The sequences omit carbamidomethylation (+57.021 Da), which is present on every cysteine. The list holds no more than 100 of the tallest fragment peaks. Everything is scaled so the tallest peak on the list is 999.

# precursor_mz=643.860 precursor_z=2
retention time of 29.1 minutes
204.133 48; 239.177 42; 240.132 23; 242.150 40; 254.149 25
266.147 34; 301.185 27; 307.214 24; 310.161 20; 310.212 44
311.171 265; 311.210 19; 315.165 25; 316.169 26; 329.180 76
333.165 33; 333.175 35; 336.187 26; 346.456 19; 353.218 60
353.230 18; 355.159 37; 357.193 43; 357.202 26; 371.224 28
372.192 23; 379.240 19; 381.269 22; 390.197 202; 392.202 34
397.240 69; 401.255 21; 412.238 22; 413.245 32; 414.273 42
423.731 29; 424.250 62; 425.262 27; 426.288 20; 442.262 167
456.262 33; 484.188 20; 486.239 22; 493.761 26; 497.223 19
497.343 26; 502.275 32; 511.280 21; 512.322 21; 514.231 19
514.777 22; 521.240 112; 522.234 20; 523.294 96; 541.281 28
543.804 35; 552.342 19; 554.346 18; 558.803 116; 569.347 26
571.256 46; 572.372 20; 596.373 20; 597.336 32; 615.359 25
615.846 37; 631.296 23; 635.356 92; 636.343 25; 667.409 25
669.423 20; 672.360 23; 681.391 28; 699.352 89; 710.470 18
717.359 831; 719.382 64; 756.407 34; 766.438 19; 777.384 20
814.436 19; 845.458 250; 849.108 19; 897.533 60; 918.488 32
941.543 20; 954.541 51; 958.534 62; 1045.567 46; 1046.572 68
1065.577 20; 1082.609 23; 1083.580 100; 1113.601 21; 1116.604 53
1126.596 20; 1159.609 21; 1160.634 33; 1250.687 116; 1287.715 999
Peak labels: {"204.133": "y2", "333.175": "y3", "390.197": "y4", "521.240": "y5", "717.359": "y7", "845.458": "y8", "958.534": "y9", "1045.567": "y10", "523.294": "y10++", "1116.604": "y11", "558.803": "y11++", "615.359": "y12++", "242.150": "b3", "329.180": "b4", "442.262": "b5", "667.409": "b7", "897.533": "b9", "954.541": "b10", "1083.580": "b11", "315.165": "y3-H2O", "372.192": "y4-H2O", "699.352": "y7-H2O", "514.777": "y10-NH3++", "311.171": "b4-H2O", "424.250": "b5-H2O", "552.342": "b6-H2O", "1065.577": "b11-H2O", "301.185": "a4", "414.273": "a5", "635.356": "prec-NH3++", "456.262": "KPVM internal", "514.231": "PVMGE internal", "571.256": "PVMGEG internal"}
Leading candidate: GLASLKPVMGEGK
Est. probability: 99%
Molecular formula: C56H99N15O17S
Monoisotopic mass: 1285.7064 Da
From protein: acetyl-CoA C-acyltransferase (CCNA_03575, A0A0H3CFB3)
Position in protein: 230-242
Protein's organism: Caulobacter vibrioides
Observed mass: 1285.705 Da
Cleavage: one end was not made by the enzyme
Order not shown by the fragments: G12-K13

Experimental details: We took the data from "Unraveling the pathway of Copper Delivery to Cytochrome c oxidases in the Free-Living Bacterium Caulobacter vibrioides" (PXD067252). Sample organism: Caulobacter vibrioides NA1000. The sample: strain: NA1000; material: whole cells. Proteins were subjected to digestion with trypsin. Instrument for these spectra: timsTOF Pro.